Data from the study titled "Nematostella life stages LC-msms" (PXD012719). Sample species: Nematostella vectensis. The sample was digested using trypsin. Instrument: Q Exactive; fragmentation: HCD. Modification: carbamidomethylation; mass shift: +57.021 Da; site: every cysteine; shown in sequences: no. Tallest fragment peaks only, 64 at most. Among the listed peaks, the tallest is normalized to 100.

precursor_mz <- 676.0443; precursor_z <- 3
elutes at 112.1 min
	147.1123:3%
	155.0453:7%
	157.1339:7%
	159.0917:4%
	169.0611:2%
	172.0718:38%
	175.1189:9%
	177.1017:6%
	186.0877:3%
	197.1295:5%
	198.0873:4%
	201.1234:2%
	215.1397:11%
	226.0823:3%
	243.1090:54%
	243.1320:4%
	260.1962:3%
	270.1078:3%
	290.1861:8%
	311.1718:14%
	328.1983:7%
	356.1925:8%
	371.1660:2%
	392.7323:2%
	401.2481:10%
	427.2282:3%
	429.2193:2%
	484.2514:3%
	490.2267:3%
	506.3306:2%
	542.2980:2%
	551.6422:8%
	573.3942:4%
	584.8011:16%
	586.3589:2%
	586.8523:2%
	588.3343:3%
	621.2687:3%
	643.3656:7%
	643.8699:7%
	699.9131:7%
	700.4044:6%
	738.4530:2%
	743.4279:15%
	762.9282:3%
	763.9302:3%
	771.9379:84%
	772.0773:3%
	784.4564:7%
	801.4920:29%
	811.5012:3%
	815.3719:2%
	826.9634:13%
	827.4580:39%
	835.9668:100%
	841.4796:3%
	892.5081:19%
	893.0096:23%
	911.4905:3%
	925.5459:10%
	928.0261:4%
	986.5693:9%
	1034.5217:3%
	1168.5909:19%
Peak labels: 175.1189 is y1 +R | 643.3656 is y12++ | 699.9131 is y13++ +L | 743.4279 is y14++ +S | 771.9379 is y15++ +G | 835.9668 is y16++ +Q | 892.5081 is y17++ +I | 928.0261 is y18++ +A | 172.0718 is b2 +GN | 243.1090 is b3 +A | 356.1925 is b4 +I | 484.2514 is b5 +Q | 762.9282 is y15-H2O++ | 826.9634 is y16-H2O++ | 827.4580 is y16-NH3++ | 155.0453 is b2-NH3 | 226.0823 is b3-NH3 | 328.1983 is a4 | 186.0877 is int(NA) | 197.1295 is int(IT-H2O) | 201.1234 is int(SL) | 215.1397 is int(IT) | 427.2282 is int(NAIQ) | 429.2193 is int(QSGR) | 643.8699 is y12++ 13C | 893.0096 is y17++ 13C
Peptide candidates:
- GNAIQGSLNGLITAIQSGRR, probability 90%
Mass error: +1.5 ppm
Share of listed intensity explained: 68%
Cleavages seen: 8 of 19
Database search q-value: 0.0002
Protein match: Uncharacterized protein (NEMVEDRAFT_v1g239950, A7RQD5)
Residues: 284-303
Protein's organism: Nematostella vectensis
Stretches of unproven order: G1-N2, N9-R19